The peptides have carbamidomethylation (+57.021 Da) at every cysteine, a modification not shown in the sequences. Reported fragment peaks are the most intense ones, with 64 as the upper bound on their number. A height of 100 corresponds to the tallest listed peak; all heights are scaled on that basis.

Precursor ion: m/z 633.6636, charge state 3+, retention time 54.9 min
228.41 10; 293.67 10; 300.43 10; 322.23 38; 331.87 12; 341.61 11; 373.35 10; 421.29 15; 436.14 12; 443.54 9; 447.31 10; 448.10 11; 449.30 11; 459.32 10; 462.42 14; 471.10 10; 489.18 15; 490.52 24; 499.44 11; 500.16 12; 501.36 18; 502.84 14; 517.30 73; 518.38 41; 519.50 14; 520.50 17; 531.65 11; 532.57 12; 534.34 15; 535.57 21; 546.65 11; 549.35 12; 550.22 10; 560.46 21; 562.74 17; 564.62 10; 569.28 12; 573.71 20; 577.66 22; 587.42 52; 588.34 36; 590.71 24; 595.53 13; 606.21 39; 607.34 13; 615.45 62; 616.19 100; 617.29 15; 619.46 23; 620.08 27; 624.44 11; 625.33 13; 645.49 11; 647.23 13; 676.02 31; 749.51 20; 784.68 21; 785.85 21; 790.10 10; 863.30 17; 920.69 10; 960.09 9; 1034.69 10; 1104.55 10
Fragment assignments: 322.23: y2, 549.35: y4, 331.87: y5(2+), 517.30: y8(2+), 590.71: y9(2+), 647.23: y10(2+), 606.21: b5, 562.74: b9(2+), 619.46: b10(2+), 676.02: b11(2+), 607.34: b5 iso1
First choice: ISNYQLM[+15.9949]EELINLFR
Confidence: high, 90%
Other candidates: none in contention
PTMs: oxidation on M7
Molecular formula: C85H135N21O26S
Calculated monoisotopic mass: 1897.9608 Da
Bond coverage: 7 of 14
Measured neutral mass: 1897.969 Da

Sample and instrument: The study covers Acetobacterium wieringae and Anaerotignum neopropionicum DSM 3847. Conditions of this sample: strain: Acetobacterium wieringae strain JM + Anaerotignum neopropionicum DSM 3847; material: cell pellet; treatment: carbon monoxide with 20 mM acetate; medium: basal medium with 1 mM formate, 0.1 g/L yeast extract, 20 mM acetate, CO/N2/CO2 (50:30:20) headspace; time: day 4; extract: SDS lysate, in-gel trypsin digest; fraction: gel slice 1. Proteins were digested with trypsin. Acquisition details: instrument LTQ Orbitrap, fragmentation CID. Fragments were measured at unit resolution, so match them within 0.5 m/z.